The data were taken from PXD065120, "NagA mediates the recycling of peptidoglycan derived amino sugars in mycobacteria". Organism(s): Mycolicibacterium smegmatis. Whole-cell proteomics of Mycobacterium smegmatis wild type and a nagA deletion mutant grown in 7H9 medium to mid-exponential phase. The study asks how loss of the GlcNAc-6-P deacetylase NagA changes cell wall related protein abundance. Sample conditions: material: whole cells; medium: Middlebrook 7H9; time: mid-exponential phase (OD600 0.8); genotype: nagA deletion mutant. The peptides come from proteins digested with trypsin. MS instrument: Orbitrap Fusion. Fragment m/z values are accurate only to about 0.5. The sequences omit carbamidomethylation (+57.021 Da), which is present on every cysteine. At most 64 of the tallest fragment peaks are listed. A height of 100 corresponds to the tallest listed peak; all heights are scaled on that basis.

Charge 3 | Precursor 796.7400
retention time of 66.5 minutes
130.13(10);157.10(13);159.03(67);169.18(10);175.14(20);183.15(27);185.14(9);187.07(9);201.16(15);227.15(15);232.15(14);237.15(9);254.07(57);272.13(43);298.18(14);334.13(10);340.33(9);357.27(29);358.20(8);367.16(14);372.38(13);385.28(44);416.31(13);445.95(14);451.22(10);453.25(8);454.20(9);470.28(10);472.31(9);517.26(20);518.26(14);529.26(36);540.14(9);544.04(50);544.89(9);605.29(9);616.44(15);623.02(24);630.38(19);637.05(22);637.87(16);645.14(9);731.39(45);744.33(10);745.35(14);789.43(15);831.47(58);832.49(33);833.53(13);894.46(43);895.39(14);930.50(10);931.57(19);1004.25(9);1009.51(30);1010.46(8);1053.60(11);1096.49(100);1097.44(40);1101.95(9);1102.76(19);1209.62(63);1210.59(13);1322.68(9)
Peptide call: SVPVHVNSHEADWVSQVTGIAR
Posterior probability: 99%
Next best: nothing close
PTMs: none | Elemental formula: C104H162N32O33 | Calculated mass: 2387.1982 Da | Precursor error: -0.0 ppm | Matched intensity: 27% | Bonds covered: 10 of 21 | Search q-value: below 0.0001 | Protein: Glyoxalase II, GloB (MSMEI_1296, I7FXY9) | Position in protein: 106-127 | Residues the ladder does not order: S1-V2, P3-N7, S8-E10, A11-D12, Q16-V17, G19-A21
Fragment assignments:
175.14 y1
416.31 y4
517.26 y5
744.33 y7
831.47 y8
930.50 y9
1101.95 y20^2+
187.07 b2
367.16 b7^2+
544.04 b10^2+
637.05 b12^2+
157.10 y1-H2O
169.18 b2-H2O
616.44 y6 or y11^2+
159.03 immonium W
832.49 y8 iso1